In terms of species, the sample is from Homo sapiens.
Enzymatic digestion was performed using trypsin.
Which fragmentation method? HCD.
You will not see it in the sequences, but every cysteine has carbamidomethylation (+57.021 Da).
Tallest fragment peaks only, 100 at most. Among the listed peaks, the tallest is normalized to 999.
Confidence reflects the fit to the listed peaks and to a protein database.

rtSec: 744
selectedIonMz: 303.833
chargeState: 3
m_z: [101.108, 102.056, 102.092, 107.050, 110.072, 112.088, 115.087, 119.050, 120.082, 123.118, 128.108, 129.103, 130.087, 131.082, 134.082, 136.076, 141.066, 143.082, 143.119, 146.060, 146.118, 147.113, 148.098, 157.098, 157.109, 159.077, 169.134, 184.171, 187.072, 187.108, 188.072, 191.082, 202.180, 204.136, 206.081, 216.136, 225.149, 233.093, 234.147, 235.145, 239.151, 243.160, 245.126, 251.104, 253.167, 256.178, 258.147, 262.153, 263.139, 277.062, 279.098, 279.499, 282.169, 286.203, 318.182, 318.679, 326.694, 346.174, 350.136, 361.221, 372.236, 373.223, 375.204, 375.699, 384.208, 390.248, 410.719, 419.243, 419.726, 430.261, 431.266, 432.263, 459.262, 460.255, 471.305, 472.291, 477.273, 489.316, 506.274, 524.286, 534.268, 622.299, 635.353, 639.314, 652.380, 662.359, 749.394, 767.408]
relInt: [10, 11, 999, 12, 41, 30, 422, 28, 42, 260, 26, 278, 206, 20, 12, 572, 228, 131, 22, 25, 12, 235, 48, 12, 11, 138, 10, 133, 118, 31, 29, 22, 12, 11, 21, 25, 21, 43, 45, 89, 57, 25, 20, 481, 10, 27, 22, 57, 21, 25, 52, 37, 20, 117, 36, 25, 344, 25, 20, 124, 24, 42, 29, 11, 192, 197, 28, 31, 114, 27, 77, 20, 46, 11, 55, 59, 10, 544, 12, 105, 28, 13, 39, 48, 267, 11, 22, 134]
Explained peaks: 136.076 = immonium Y, 489.316 = y4, 251.104 = internal DY-CO, 115.087 = a2, 326.694 = y5(2+), 129.103 = y1-H2O, 652.380 = y5, 147.113 = y1, 130.087 = y1-NH3, 390.248 = y3, 384.208 = y6(2+), 159.077 = internal AD-CO, 767.408 = y6, 143.082 = b2, 187.072 = internal AD, 419.726 = y7(2+), 235.145 = internal YV-CO, 472.291 = y4-NH3, 471.305 = y4-H2O, 279.098 = internal DY, 234.147 = y2, 373.223 = y3-NH3, 635.353 = y5-NH3, 318.182 = y5-NH3(2+), 419.243 = internal YVR, 112.088 = immonium R-NH3, 375.204 = y6-H2O(2+), 534.268 = internal DYVR, 410.719 = y7-H2O(2+), 256.178 = internal VR, 216.136 = y2-H2O, 372.236 = y3-H2O, 749.394 = y6-H2O, 263.139 = internal YV, 350.136 = internal ADY, 506.274 = internal YVRS, 375.699 = y6-NH3(2+), 101.108 = immonium K
Possible peptides: {"AADYVRSK": "confident, 99%"}
Mods: none; Formula: C39H64N12O13; Intensity explained: 62%; Organism: Homo sapiens; Neutral mass: 908.477 Da; Order not shown by the fragments: none